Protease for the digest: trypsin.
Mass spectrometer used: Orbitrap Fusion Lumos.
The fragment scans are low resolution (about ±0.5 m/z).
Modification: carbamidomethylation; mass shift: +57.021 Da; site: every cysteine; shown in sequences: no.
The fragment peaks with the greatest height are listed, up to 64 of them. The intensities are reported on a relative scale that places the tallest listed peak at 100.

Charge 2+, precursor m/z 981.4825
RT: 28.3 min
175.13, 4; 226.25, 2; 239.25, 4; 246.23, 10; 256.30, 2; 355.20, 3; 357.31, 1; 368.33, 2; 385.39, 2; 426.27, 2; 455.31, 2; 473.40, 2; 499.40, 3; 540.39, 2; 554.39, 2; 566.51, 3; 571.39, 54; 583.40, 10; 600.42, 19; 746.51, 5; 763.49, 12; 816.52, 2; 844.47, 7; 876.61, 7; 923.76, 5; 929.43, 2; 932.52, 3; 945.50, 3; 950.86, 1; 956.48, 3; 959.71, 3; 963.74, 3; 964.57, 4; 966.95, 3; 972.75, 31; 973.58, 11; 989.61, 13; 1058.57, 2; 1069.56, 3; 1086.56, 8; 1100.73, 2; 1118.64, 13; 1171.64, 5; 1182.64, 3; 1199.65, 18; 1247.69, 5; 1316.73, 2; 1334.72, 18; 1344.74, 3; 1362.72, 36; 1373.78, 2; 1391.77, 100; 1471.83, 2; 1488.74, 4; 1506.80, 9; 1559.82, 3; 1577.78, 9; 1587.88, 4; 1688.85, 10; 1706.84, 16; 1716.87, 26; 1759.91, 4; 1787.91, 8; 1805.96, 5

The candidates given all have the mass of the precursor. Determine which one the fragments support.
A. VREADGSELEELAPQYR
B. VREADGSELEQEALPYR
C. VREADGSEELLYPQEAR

It's C: VREADGSEELLYPQEAR.

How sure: high, 99%
Fragment ions:
1391.77 → y12
571.39 → b5
1362.72 → b12
972.75 → precursor-H2O(2+)
1716.87 → b15
600.42 → y5
1199.65 → b11
1334.72 → y11
1706.84 → y15
1118.64 → y9
989.61 → y8
763.49 → y6
1688.85 → y15-H2O or a15
583.40 → y5-NH3
246.23 → y2
1506.80 → y13
1577.78 → y14
1787.91 → b16
1086.56 → b10
876.61 → y7
844.47 → b8
1171.64 → a11
1247.69 → y10
746.51 → y6-NH3
239.25 → b2-NH3
1759.91 → a16
1488.74 → y13-H2O
1587.88 → b14
175.13 → y1
1069.56 → b10-NH3
1182.64 → b11-NH3
956.48 → b9-NH3
1344.74 → b12-H2O
945.50 → a9
1373.78 → y12-H2O
385.39 → b3
368.33 → b3-NH3
554.39 → b5-NH3
1316.73 → y11-H2O
256.30 → b2
1100.73 → y9-H2O